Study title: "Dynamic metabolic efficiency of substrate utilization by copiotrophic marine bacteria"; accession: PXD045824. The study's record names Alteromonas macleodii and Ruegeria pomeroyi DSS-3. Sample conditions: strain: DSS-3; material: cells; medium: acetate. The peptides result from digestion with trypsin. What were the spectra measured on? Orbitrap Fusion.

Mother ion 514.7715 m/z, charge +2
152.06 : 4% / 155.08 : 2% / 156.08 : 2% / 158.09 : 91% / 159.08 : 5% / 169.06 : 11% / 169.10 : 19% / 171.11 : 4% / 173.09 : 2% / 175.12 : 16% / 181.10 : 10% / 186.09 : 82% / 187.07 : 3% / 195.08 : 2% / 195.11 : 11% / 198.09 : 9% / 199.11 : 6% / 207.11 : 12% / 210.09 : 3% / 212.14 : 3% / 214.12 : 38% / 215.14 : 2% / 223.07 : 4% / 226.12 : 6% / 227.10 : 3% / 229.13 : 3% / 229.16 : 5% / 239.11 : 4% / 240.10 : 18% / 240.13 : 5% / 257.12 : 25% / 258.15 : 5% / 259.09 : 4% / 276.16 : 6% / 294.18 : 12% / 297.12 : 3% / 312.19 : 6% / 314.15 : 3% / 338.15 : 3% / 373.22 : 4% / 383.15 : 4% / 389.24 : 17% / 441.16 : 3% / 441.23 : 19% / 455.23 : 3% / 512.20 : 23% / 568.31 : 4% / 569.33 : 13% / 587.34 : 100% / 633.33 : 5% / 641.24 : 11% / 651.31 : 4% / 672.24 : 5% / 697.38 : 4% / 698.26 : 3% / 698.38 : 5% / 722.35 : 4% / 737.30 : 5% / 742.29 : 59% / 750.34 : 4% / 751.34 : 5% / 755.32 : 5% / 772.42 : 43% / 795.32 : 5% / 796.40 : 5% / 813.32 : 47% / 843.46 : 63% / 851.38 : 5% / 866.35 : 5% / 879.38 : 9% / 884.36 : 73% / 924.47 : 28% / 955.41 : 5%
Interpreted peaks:
- y2, 276.16
- y3, 389.24
- y5, 587.34
- y7, 772.42
- y8, 843.46
- b2, 186.09
- b3, 257.12
- b4, 314.15
- y2-H2O, 258.15
- y5-H2O, 569.33
- y6-NH3, 698.38
- b2-NH3, 169.06
- b3-H2O, 239.11
- b3-NH3, 240.10
- b4-NH3, 297.12
- a2, 158.09
- a3, 229.13
- internal PT-CO, 171.11
- internal PT-H2O, 181.10
- internal PT, 199.11
- internal TL, 215.14
- internal QP, 226.12
- internal PTL-H2O, 294.18
- internal PTL, 312.19
- internal PTLE, 441.23
Candidate: NAAGQPTLEK
Posterior probability: 99%
PTMs: none; Calculated monoisotopic mass: 1027.5298 Da; Intensity explained: 53%; Backbone bonds with an ion: 6 of 9; Taxon: Ruegeria pomeroyi; Precursor neutral mass: 1027.528 Da; Order not fixed by the main ion series: N1-A2, P6-T7, E9-K10